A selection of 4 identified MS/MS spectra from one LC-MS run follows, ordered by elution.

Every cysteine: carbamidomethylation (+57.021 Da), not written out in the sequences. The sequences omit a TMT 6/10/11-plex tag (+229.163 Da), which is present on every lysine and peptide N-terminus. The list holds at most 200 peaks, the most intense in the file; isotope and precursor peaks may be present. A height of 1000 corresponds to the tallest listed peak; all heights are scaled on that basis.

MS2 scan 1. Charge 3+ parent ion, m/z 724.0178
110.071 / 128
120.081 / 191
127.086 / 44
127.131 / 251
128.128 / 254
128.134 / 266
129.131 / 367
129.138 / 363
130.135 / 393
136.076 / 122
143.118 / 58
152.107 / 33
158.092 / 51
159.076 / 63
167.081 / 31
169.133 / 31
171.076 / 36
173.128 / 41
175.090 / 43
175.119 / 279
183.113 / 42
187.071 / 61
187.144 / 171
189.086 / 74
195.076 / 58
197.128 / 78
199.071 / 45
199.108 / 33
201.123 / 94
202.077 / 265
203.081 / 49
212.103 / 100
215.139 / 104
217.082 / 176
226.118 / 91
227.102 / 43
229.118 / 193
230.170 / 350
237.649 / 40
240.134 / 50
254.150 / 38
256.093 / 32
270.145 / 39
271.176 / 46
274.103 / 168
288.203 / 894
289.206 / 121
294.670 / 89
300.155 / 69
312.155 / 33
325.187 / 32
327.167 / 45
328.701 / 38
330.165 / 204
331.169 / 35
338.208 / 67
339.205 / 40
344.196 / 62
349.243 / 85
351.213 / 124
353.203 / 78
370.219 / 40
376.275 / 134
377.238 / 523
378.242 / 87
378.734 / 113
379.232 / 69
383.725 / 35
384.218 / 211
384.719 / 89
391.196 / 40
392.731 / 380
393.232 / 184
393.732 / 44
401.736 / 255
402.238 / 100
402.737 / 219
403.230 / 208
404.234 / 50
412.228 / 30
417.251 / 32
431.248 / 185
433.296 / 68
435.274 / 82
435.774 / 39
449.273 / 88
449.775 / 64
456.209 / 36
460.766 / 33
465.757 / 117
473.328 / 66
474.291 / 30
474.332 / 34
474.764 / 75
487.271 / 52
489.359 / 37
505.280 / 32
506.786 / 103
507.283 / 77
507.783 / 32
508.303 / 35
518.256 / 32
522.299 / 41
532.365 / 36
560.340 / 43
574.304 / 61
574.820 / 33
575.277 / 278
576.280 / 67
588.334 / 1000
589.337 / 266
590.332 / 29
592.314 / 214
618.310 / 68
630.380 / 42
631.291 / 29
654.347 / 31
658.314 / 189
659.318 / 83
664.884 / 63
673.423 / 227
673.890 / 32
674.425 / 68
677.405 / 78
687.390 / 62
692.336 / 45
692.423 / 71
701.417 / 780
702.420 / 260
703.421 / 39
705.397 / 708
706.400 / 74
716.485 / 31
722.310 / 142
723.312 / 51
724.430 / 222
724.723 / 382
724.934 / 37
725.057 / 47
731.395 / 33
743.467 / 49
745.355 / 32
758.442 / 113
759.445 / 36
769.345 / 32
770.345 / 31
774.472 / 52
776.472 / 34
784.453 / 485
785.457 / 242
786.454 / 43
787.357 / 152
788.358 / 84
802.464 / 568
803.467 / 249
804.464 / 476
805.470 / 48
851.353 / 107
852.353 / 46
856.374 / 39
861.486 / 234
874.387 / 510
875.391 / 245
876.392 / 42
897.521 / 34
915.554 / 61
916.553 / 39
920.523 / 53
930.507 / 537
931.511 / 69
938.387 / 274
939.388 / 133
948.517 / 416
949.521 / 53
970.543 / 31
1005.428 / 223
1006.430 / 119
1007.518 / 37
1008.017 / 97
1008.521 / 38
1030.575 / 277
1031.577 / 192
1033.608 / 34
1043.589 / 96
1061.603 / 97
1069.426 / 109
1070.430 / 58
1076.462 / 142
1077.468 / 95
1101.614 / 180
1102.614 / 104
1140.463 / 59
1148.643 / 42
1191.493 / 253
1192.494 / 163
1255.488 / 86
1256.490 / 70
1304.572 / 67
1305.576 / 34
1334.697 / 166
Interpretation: FPNLTIDAMSEM[Oxidation]GDDLR
Probability correct: 99%
Mass error: +1.4 ppm
Share of listed intensity explained: 55%
Backbone bonds with an ion: 16 of 16
Annotated peaks: 120.08: imm F, 127.13: reporter, 128.13: reporter, 128.13: reporter, 129.13: reporter, 129.14: reporter, 130.14: reporter, 158.09: y(1)-NH3+, 175.12: y(1)+, 230.17: cleaved tag, 271.18: y(2)-NH3+, 288.20: y(2)+, 289.21: y(2)+ iso1, 300.16: internal IDA, 312.16: internal TID-H2O, 325.19: internal PNL, 330.17: internal TID, 331.17: internal TID iso1, 349.24: a(1)+, 377.24: b(1)+, 378.24: b(1)+ iso1, 403.23: y(3)+, 404.23: y(3)+ iso1, 474.29: b(2)+, 518.26: y(4)+, 560.34: a(3)+, 575.28: y(5)+, 576.28: y(5)+ iso1, 588.33: b(3)+, 589.34: b(3)+ iso1, 654.35: internal PNLTID, 658.31: y(6)-CH4SO+, 659.32: y(6)-CH4SO+ iso1, 673.42: a(4)+, 674.43: a(4)+ iso1, 701.42: b(4)+, 702.42: b(4)+ iso1, 703.42: b(4)+ iso2, 722.31: y(6)+, 723.31: y(6)+ iso1, 774.47: a(5)+, 784.45: b(5)-H2O+, 785.46: b(5)-H2O+ iso1, 786.45: b(5)-H2O+ iso2, 787.36: y(7)-CH4SO+, 788.36: y(7)-CH4SO+ iso1, 802.46: b(5)+, 803.47: b(5)+ iso1, 851.35: y(7)+, 852.35: y(7)+ iso1, 874.39: y(8)-CH4SO+, 875.39: y(8)-CH4SO+ iso1, 876.39: y(8)-CH4SO+ iso2, 915.55: b(6)+, 916.55: b(6)+ iso1, 938.39: y(8)+, 939.39: y(8)+ iso1, 1005.43: y(9)-CH4SO+, 1006.43: y(9)-CH4SO+ iso1, 1030.58: b(7)+, 1031.58: b(7)+ iso1, 1069.43: y(9)+, 1070.43: y(9)+ iso1, 1076.46: y(10)-CH4SO+, 1077.47: y(10)-CH4SO+ iso1, 1101.61: b(8)+, 1102.61: b(8)+ iso1, 1140.46: y(10)+, 1191.49: y(11)-CH4SO+, 1192.49: y(11)-CH4SO+ iso1, 1255.49: y(11)+, 1256.49: y(11)+ iso1, 1304.57: y(12)-CH4SO+, 1305.58: y(12)-CH4SO+ iso1

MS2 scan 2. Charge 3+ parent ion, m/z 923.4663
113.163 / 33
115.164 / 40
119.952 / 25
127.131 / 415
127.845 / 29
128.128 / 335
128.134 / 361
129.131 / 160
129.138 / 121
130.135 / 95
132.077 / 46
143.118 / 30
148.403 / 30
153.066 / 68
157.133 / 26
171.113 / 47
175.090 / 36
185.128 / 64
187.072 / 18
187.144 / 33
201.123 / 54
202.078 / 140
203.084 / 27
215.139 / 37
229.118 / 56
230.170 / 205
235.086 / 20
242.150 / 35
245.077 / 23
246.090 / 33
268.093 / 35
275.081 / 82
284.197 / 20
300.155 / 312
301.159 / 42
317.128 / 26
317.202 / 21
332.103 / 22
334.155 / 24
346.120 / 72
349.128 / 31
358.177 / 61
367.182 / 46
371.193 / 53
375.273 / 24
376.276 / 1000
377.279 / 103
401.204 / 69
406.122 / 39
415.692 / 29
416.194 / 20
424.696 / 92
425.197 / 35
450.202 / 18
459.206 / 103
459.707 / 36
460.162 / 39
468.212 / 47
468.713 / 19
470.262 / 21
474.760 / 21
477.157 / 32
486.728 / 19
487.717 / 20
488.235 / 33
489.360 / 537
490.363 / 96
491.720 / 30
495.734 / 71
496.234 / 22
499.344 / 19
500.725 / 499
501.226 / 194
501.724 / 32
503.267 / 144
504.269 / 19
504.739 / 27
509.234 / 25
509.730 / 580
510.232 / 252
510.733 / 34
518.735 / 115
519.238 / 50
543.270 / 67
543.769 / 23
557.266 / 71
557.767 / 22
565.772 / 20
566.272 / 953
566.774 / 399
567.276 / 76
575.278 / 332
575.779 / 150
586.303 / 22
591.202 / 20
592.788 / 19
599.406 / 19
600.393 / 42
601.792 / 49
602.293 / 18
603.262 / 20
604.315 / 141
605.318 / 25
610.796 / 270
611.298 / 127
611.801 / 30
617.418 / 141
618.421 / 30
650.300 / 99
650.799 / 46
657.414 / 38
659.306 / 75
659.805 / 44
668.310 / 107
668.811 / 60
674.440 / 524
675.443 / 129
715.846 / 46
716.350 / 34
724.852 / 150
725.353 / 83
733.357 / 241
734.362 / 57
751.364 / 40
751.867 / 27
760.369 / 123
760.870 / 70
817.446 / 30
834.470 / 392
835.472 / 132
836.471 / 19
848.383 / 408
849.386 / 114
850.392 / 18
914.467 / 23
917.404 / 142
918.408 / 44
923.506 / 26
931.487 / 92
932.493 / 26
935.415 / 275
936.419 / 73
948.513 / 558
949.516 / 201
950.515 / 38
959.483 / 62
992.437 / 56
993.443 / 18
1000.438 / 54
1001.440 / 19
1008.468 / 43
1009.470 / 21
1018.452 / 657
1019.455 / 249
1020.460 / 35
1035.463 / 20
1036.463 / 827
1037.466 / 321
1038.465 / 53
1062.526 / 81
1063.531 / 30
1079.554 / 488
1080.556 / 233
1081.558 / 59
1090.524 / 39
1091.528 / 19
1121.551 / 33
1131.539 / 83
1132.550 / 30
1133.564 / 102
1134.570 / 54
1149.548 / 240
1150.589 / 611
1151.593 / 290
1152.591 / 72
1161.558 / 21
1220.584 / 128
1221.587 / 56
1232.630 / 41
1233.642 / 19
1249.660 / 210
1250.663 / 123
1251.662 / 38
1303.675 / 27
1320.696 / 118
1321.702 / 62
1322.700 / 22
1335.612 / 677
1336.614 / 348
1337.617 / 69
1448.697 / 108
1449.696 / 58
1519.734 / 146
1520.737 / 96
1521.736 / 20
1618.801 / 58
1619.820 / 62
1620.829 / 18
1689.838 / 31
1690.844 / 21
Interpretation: SGETEDSTIADLAVAMNCGQIK
Probability correct: 99%
Mass error: -0.1 ppm
Share of listed intensity explained: 69%
Backbone bonds with an ion: 20 of 21
Annotated peaks: 127.13: reporter, 128.13: reporter, 128.13: reporter, 129.13: reporter, 129.14: reporter, 130.14: reporter, 143.12: internal AV-CO, 157.13: internal IA-CO, 171.11: internal AV, 175.09: internal AM-CO, 185.13: internal IA, 187.07: internal GE, 187.14: internal TI-CO, 201.12: internal DL-CO, 203.08: internal AM, 215.14: internal TI, 229.12: internal DL, 230.17: cleaved tag, 242.15: internal QI, 245.08: internal ED, 246.09: internal MN, 275.08: internal NC, 284.20: internal LAV, 300.16: internal IAD, 301.16: internal IAD iso1, 317.13: internal AMN, 317.20: b(1)+, 332.10: internal NCG, 346.12: internal CGQ, 371.19: internal ADLA, 376.28: y(1)+, 377.28: y(1)+ iso1, 401.20: internal TIAD, 406.12: internal MNC, 416.19: internal VAMN, 460.16: internal NCGQ, 474.76: y(6)++, 477.16: internal AMNC, 489.36: y(2)+, 490.36: y(2)+ iso1, 503.27: b(3)+, 504.27: b(3)+ iso1, 586.30: b(4)-H2O+, 599.41: y(3)-H2O+, 600.39: y(3)-NH3+, 604.32: b(4)+, 605.32: b(4)+ iso1, 617.42: y(3)+, 618.42: y(3)+ iso1, 657.41: y(4)-NH3+, 674.44: y(4)+, 675.44: y(4)+ iso1, 733.36: b(5)+, 734.36: b(5)+ iso1, 817.45: y(5)-NH3+, 834.47: y(5)+, 835.47: y(5)+ iso1, 836.47: y(5)+ iso2, 848.38: b(6)+, 849.39: b(6)+ iso1, 850.39: b(6)+ iso2, 917.40: b(7)-H2O+, 918.41: b(7)-H2O+ iso1, 931.49: y(6)-NH3+, 932.49: y(6)-NH3+ iso1, 935.42: b(7)+, 936.42: b(7)+ iso1, 948.51: y(6)+, 949.52: y(6)+ iso1, 950.52: y(6)+ iso2, 1008.47: a(8)+, 1009.47: a(8)+ iso1, 1018.45: b(8)-H2O+, 1019.46: b(8)-H2O+ iso1, 1020.46: b(8)-H2O+ iso2, 1036.46: b(8)+, 1037.47: b(8)+ iso1, 1038.47: b(8)+ iso2, 1062.53: y(7)-NH3+, 1063.53: y(7)-NH3+ iso1, 1079.55: y(7)+, 1080.56: y(7)+ iso1, 1081.56: y(7)+ iso2, 1121.55: a(9)+, 1131.54: b(9)-H2O+, 1132.55: b(9)-H2O+ iso1, 1133.56: y(19)++, 1149.55: b(9)+, 1150.59: y(8)+, 1151.59: y(8)+ iso1, 1152.59: y(8)+ iso2, 1220.58: b(10)+, 1221.59: b(10)+ iso1, 1232.63: y(9)-NH3+, 1233.64: y(9)-NH3+ iso1, 1249.66: y(9)+, 1250.66: y(9)+ iso1, 1251.66: y(9)+ iso2, 1303.68: y(10)-NH3+, 1320.70: y(10)+, 1321.70: y(10)+ iso1, 1322.70: y(10)+ iso2, 1335.61: b(11)+, 1336.61: b(11)+ iso1, 1337.62: b(11)+ iso2, 1448.70: b(12)+, 1449.70: b(12)+ iso1, 1519.73: b(13)+, 1520.74: b(13)+ iso1, 1521.74: b(13)+ iso2, 1618.80: b(14)+, 1689.84: b(15)+, 1690.84: b(15)+ iso1

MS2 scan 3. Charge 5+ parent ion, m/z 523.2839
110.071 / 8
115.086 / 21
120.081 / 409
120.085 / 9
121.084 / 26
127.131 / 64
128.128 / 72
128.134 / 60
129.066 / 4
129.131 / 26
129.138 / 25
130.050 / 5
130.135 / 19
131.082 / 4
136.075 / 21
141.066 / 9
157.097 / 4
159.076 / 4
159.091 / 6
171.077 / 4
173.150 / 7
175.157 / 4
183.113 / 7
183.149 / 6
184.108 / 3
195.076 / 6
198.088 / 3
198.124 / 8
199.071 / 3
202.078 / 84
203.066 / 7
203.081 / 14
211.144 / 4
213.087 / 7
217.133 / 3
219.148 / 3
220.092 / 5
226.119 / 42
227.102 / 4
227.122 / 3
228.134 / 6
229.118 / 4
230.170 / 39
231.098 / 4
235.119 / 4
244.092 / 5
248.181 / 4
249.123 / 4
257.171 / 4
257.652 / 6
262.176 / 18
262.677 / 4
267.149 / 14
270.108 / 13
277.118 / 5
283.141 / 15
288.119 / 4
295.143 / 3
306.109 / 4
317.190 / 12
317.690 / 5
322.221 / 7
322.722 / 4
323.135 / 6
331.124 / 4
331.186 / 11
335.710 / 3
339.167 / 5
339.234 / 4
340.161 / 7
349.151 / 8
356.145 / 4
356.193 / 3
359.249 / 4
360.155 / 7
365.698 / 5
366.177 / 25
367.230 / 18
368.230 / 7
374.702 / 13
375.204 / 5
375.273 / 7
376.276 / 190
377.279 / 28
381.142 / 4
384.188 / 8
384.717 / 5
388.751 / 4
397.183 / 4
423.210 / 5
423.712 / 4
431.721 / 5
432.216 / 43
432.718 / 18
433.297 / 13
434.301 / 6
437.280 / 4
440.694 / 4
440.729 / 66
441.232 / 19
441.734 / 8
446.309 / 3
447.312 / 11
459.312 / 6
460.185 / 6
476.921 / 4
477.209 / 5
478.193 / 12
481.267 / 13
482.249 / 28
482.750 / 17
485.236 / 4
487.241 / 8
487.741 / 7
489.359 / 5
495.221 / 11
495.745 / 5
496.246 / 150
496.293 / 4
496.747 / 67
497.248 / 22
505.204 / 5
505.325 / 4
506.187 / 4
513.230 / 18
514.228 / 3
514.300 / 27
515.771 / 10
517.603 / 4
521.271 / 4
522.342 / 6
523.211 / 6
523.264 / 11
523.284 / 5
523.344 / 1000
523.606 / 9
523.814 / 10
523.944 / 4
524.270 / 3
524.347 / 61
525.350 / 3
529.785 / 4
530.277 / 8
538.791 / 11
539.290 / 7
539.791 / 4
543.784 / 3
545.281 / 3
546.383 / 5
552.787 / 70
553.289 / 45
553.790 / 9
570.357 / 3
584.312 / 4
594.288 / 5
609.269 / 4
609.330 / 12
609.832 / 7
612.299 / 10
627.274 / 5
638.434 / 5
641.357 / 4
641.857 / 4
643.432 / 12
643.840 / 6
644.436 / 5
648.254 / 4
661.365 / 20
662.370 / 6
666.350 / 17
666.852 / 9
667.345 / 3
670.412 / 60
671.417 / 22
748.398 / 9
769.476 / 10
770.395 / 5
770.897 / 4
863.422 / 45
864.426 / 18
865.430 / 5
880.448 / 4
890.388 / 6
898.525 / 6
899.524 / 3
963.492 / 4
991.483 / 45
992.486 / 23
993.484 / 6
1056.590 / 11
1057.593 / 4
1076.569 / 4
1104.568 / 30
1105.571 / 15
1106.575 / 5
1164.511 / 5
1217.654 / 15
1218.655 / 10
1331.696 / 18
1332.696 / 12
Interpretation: HFFSDQLINPQGTEVFFK
Probability correct: 99%
Mass error: -0.4 ppm
Share of listed intensity explained: 54%
Backbone bonds with an ion: 15 of 17
Protein: GNAT family N-acetyltransferase (EU348_10545, A0A411DMJ9)
Annotated peaks: 110.07: imm H, 120.08: imm F, 121.08: imm F iso1, 127.13: reporter, 128.13: reporter, 128.13: reporter, 129.13: reporter, 129.14: reporter, 130.14: reporter, 131.08: internal GT-CO, 141.07: internal GT-H2O, 159.08: internal GT, 198.12: internal PQ-CO, 203.07: internal SD, 213.09: internal TE-H2O, 226.12: internal PQ, 227.12: internal PQ iso1, 228.13: internal IN, 229.12: internal EV, 230.17: cleaved tag, 231.10: internal TE, 244.09: internal DQ, 257.65: b(2)++, 262.18: y(2)++, 262.68: y(2)++ iso1, 267.15: internal FF-CO, 270.11: internal GTE-H2O, 283.14: internal PQG, 288.12: internal GTE, 295.14: internal FF, 331.12: internal SDQ, 331.19: b(3)++, 335.71: y(3)++, 339.23: a(1)+, 340.16: internal NPQ, 359.25: y(1)-NH3+, 365.70: b(4)-H2O++, 367.23: b(1)+, 368.23: b(1)+ iso1, 374.70: b(4)++, 375.20: b(4)++ iso1, 376.28: y(1)+, 377.28: y(1)+ iso1, 384.19: internal PQGT, 397.18: internal NPQG, 423.21: b(5)-H2O++, 423.71: b(5)-H2O++ iso1, 432.22: b(5)++, 432.72: b(5)++ iso1, 478.19: internal FSDQ, 487.24: b(6)-H2O++, 487.74: b(6)-H2O++ iso1, 496.25: b(6)++, 496.75: b(6)++ iso1, 497.25: b(6)++ iso2, 513.23: internal PQGTE, 514.30: b(2)+, 523.28: parent^5, 543.78: b(7)-H2O++, 552.79: b(7)++, 553.29: b(7)++ iso1, 553.79: b(7)++ iso2, 584.31: y(8)-NH3++, 609.33: b(8)++, 609.83: b(8)++ iso1, 612.30: internal PQGTEV, 641.36: y(9)++, 641.86: y(9)++ iso1, 661.37: b(3)+, 662.37: b(3)+ iso1, 666.35: b(9)++, 666.85: b(9)++ iso1, 670.41: y(3)+, 671.42: y(3)+ iso1, 748.40: b(4)+, 769.48: y(4)+, 770.40: b(11)-NH3++, 770.90: b(11)-NH3++ iso1, 863.42: b(5)+, 864.43: b(5)+ iso1, 865.43: b(5)+ iso2, 898.53: y(5)+, 899.52: y(5)+ iso1, 963.49: b(15)-NH3++, 991.48: b(6)+, 992.49: b(6)+ iso1, 993.48: b(6)+ iso2, 1056.59: y(7)+, 1057.59: y(7)+ iso1, 1076.57: a(7)+, 1104.57: b(7)+, 1105.57: b(7)+ iso1, 1106.58: b(7)+ iso2, 1217.65: b(8)+, 1218.66: b(8)+ iso1, 1331.70: b(9)+, 1332.70: b(9)+ iso1

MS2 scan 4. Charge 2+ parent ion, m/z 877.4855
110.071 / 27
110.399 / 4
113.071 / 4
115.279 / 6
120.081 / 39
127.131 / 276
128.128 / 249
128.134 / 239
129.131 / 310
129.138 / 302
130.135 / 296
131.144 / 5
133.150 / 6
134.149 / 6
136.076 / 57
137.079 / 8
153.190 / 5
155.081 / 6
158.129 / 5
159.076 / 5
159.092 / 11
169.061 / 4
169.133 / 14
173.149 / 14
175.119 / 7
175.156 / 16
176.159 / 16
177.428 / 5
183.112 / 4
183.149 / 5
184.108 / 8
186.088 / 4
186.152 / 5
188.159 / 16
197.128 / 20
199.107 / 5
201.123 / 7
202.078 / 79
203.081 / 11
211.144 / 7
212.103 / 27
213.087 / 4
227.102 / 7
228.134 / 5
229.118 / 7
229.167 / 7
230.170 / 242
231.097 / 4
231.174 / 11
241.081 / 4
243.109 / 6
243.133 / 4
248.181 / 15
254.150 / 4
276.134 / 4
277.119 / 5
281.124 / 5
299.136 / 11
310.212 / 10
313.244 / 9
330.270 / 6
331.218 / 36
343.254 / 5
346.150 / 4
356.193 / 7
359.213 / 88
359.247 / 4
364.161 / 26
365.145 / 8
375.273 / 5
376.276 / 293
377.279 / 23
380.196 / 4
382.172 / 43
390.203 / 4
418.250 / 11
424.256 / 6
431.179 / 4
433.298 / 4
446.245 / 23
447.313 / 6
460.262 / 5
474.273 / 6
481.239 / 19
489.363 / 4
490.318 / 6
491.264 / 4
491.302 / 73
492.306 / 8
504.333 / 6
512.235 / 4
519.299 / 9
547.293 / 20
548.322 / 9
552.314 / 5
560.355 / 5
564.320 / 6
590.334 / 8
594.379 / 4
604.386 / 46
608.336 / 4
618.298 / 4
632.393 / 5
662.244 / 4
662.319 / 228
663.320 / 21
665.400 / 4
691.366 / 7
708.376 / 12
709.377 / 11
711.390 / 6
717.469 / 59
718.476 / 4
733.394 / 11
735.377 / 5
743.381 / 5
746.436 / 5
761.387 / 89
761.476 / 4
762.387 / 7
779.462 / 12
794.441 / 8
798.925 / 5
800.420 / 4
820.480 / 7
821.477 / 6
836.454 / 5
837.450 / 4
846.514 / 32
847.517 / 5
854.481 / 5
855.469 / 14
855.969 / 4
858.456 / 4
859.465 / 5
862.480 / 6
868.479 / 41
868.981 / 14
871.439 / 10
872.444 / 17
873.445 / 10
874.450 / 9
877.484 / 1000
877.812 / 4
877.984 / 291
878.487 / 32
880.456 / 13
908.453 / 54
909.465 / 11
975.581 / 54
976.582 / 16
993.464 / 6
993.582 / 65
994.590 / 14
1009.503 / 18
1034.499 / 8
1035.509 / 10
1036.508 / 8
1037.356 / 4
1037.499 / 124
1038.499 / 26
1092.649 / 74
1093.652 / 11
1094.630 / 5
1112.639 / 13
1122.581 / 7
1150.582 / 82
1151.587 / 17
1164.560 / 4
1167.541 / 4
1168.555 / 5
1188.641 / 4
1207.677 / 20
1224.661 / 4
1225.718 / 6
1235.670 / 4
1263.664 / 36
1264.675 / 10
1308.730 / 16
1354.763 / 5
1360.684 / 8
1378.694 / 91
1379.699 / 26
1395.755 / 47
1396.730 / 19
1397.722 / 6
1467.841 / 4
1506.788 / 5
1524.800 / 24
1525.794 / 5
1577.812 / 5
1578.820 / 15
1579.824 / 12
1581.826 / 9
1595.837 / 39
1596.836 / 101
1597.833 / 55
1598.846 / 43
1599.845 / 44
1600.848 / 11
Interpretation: ESTDVFELLDK
Probability correct: 99%
Mass error: +0.8 ppm
Share of listed intensity explained: 78%
Backbone bonds with an ion: 10 of 10
Annotated peaks: 120.08: imm F, 127.13: reporter, 128.13: reporter, 128.13: reporter, 129.13: reporter, 129.14: reporter, 130.14: reporter, 131.14: reporter, 201.12: internal LD-CO, 229.12: internal LD, 230.17: cleaved tag, 231.17: cleaved tag iso1, 243.13: internal EL, 277.12: internal FE, 331.22: a(1)+, 359.21: b(1)+, 359.25: y(1)-NH3+, 376.28: y(1)+, 377.28: y(1)+ iso1, 390.20: internal FEL, 418.25: a(2)+, 446.25: b(2)+, 474.27: y(2)-NH3+, 491.30: y(2)+, 492.31: y(2)+ iso1, 519.30: a(3)+, 547.29: b(3)+, 604.39: y(3)+, 662.32: b(4)+, 663.32: b(4)+ iso1, 717.47: y(4)+, 718.48: y(4)+ iso1, 733.39: a(5)+, 743.38: b(5)-H2O+, 761.39: b(5)+, 762.39: b(5)+ iso1, 846.51: y(5)+, 847.52: y(5)+ iso1, 868.48: parent-H2O++, 868.98: parent-H2O++ iso1, 877.48: parent++, 877.98: parent++ iso1, 878.49: parent++ iso2, 880.46: a(6)+, 908.45: b(6)+, 993.58: y(6)+, 994.59: y(6)+ iso1, 1009.50: a(7)+, 1037.50: b(7)+, 1038.50: b(7)+ iso1, 1092.65: y(7)+, 1093.65: y(7)+ iso1, 1122.58: a(8)+, 1150.58: b(8)+, 1151.59: b(8)+ iso1, 1207.68: y(8)+, 1235.67: a(9)+, 1263.66: b(9)+, 1264.68: b(9)+ iso1, 1308.73: y(9)+, 1360.68: b(10)-H2O+, 1378.69: b(10)+, 1379.70: b(10)+ iso1, 1395.76: y(10)+

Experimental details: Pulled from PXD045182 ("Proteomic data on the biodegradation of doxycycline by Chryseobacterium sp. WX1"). Organism of origin: Chryseobacterium sp. P567. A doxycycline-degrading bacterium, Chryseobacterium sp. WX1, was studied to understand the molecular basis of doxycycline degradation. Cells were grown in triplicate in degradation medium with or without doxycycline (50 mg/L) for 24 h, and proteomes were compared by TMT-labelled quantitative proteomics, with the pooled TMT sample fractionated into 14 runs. The sample: strain: WX1; material: cells; time: 24 h; medium: doxycycline degradation medium. The protease used was trypsin. MS2 spectra: HCD, acquired on Orbitrap Exploris 480.